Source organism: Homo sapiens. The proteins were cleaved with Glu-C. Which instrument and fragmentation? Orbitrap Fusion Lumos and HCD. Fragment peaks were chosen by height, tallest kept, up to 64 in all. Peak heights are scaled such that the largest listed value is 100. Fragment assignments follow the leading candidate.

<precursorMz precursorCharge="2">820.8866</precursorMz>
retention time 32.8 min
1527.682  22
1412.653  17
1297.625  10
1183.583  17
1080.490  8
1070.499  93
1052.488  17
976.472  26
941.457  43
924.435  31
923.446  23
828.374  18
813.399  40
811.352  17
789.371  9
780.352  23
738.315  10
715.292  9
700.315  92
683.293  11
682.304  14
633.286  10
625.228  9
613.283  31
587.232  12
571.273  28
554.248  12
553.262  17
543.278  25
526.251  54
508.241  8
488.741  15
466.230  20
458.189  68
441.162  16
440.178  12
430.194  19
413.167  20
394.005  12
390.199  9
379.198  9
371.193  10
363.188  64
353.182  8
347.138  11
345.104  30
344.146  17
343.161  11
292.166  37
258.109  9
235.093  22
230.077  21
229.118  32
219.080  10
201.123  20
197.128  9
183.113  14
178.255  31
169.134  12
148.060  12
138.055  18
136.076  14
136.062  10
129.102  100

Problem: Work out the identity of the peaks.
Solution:
m/z 1070.499: y9+
m/z 700.315: b6+
m/z 458.189: b4+
m/z 363.188: y3+
m/z 526.251: y4+
m/z 941.457: b8+
m/z 813.399: y7+
m/z 292.166: int. YK
m/z 229.118: b2+
m/z 613.283: y5+
m/z 924.435: b8-NH3+
m/z 345.104: int. DN[Deamidated]N
m/z 571.273: b5+
m/z 543.278: a5+
m/z 923.446: b8-H2O+
m/z 235.093: y2+
m/z 1527.682: y13+
m/z 230.077: int. N[Deamidated]N
m/z 201.123: a2+
m/z 466.230: int. SSYK
m/z 430.194: a4+
m/z 828.374: b7+
m/z 1412.653: y12+
m/z 1183.583: y10+
m/z 344.146: b3+
m/z 553.262: b5-H2O+
m/z 1052.488: y9-H2O+
m/z 811.352: b7-NH3+
m/z 441.162: b4-NH3+
m/z 136.076: imm Y
m/z 682.304: b6-H2O+
m/z 554.248: b5-NH3+
m/z 440.178: b4-H2O+
m/z 148.060: y1+
m/z 683.293: b6-NH3+
m/z 343.161: int. N[Deamidated]NI
m/z 371.193: int. IEQ
m/z 1297.625: y11+
m/z 379.198: int. SYK
m/z 258.109: int. EQ
m/z 508.241: y4-H2O+
m/z 353.182: int. IEQ-H2O

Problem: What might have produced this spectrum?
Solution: IDN[Deamidated]NIEQISSYKSE
Match probability: 95%
Competing matches: nothing close

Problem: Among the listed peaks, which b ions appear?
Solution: b2, b3, b4, b5, b6, b7 and b8.

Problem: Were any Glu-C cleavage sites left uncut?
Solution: The missed-cleavage count is 1, with no cut after E6.

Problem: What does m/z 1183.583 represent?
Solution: The peak at m/z 1183.583 is y10+: the last 10 residues (IEQISSYKSE), charge 1+.

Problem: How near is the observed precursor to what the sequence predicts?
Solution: The m/z calculates to 820.8861, so the error is +0.6 ppm.